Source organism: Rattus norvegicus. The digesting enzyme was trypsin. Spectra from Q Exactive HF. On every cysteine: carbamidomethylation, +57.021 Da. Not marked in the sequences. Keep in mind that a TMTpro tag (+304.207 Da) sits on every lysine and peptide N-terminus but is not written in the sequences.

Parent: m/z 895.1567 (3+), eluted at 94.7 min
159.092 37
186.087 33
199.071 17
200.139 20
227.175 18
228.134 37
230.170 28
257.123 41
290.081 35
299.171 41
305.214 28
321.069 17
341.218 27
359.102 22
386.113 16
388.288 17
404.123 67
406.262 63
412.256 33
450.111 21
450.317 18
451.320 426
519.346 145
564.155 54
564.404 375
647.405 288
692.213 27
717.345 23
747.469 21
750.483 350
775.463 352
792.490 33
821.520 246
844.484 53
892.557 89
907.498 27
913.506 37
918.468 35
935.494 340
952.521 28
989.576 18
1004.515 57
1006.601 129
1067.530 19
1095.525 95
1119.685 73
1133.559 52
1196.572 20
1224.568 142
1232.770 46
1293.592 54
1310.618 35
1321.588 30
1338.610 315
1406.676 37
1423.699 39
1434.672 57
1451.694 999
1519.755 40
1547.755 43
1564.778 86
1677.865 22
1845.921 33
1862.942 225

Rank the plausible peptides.
1. TIQQCCENILLNAAWLK (high, 99%)

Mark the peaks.
  451.320 y1
  564.404 y2
  750.483 y3
  821.520 y4
  892.557 y5
  1006.601 y6
  1119.685 y7
  1232.770 y8
  406.262 b1
  519.346 b2
  647.405 b3
  775.463 b4
  935.494 b5
  1095.525 b6
  1224.568 b7
  1338.610 b8
  1451.694 b9
  1564.778 b10
  1677.865 b11
  1862.942 b13
  989.576 y6-NH3
  918.468 b5-NH3
  1321.588 b8-NH3
  1434.672 b9-NH3
  1547.755 b10-NH3
  1845.921 b13-NH3
  747.469 a4
  907.498 a5
  1067.530 a6
  1196.572 a7
  1310.618 a8
  1423.699 a9
  186.087 int NA
  200.139 int NI-CO
  227.175 int IL
  228.134 int NI
  257.123 int QQ
  290.081 int CE
  299.171 int LNA
  321.069 int CC
  341.218 int NIL
  386.113 int CEN-H2O
  404.123 int CEN
  412.256 int LLNA
  450.111 int CCE
  564.155 int CCEN
  159.092 Imm-W
  305.214 whole tag

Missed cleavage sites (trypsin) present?
It has none.

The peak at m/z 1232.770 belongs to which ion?
At m/z 1232.770: y8, corresponding to the last 8 residues (LLNAAWLK), charge 1+.